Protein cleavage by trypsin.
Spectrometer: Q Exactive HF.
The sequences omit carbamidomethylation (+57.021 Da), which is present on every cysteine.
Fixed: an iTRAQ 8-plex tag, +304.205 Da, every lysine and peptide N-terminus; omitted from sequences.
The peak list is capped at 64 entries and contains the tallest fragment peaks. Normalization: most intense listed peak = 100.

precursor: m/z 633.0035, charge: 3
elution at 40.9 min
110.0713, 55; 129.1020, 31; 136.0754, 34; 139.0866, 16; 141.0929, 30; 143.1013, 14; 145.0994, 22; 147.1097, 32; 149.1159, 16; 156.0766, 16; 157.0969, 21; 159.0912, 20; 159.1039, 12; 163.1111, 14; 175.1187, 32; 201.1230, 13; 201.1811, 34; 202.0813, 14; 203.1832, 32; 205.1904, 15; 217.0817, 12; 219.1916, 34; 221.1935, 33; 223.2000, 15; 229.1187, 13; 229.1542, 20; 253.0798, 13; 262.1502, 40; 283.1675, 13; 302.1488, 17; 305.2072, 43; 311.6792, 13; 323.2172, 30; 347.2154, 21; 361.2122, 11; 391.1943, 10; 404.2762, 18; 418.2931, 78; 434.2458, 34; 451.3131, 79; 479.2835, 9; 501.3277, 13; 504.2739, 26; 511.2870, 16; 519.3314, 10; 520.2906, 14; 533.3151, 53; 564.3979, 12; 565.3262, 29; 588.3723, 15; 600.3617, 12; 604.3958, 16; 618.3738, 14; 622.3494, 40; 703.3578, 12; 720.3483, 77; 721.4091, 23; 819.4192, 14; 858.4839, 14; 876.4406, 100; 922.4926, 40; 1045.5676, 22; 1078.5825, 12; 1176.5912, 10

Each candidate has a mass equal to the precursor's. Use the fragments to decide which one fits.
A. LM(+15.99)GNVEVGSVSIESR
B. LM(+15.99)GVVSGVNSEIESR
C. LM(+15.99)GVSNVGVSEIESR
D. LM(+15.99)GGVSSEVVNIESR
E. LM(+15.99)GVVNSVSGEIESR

(C)
Compare the matched b and y ions: 7 for A, 10 for B, 14 for C, 7 for D and 10 for E.

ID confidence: high
Peaks accounted for:
mz,ion
175.12,y1
262.15,y2
391.19,y3
418.29,b1
501.33,b2-64
504.27,y4
565.33,b2
622.35,b3
720.35,y6
721.41,b4
819.42,y7
876.44,y8
922.49,b6
1078.58,b8
1176.59,y11